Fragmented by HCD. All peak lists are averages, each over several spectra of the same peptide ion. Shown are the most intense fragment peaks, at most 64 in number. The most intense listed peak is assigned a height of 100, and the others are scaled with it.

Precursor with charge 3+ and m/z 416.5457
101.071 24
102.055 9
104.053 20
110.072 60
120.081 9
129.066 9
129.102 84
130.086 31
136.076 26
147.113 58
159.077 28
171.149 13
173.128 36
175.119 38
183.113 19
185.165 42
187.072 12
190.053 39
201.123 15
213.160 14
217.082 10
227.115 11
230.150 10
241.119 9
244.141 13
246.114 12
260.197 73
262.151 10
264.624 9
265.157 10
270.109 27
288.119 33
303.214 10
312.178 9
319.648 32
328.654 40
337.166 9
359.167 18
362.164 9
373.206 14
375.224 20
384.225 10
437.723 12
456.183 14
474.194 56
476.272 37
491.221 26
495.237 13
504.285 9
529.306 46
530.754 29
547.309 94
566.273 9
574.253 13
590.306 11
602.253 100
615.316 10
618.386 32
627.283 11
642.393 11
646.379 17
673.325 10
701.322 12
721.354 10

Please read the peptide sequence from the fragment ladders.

Given a precursor m/z of 416.5457 and a charge of 3+, the neutral mass equals 1246.615 Da.

y ladder from the C-terminus, baseline water + proton = 19.018:
y1 147.113: +128.095 = K
y2 260.197: +113.084 = L/I
y3 375.224: +115.027 = D
y4 476.272: +101.048 = T
y5 547.309: +71.037 = A
y6 646.379: +99.070 = V
How far from the last y ion to MH+? 601.24 = a gap that this step does not resolve

Here is the b series, read from the N-terminus and starting from a proton (1.007):
b2 244.141: +243.134 = possibly D + K, or R + S (order not shown)
b3 359.167: +115.026 = possibly D
b4 474.194: +115.027 = D
b5 602.253: +128.059 = Q
b6 701.322: +99.069 = V

These singly charged ions give only part of the sequence: {243.134}{115.026}DQVATDLK. L stands for leucine or isoleucine, which have the same mass.

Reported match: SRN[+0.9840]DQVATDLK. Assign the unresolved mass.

SR accounts for the 243.134 gap (calc. 243.133).
N[+0.9840] accounts for the 115.026 gap (calc. 115.027).
The peptide's calculated mass is 1246.615 Da.

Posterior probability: 99%
Assignments: 101.071 (Q immonium); 129.102 (y1-H2O); 130.086 (y1-NH3); 147.113 (y1); 227.115 (b2-NH3); 244.141 (b2); 260.197 (y2); 270.109 (int ATD-H2O); 288.119 (int ATD); 359.167 (b3); 375.224 (y3); 456.183 (b4-H2O); 474.194 (b4); 476.272 (y4); 547.309 (y5); 574.253 (a5); 602.253 (b5); 646.379 (y6); 673.325 (a6); 701.322 (b6)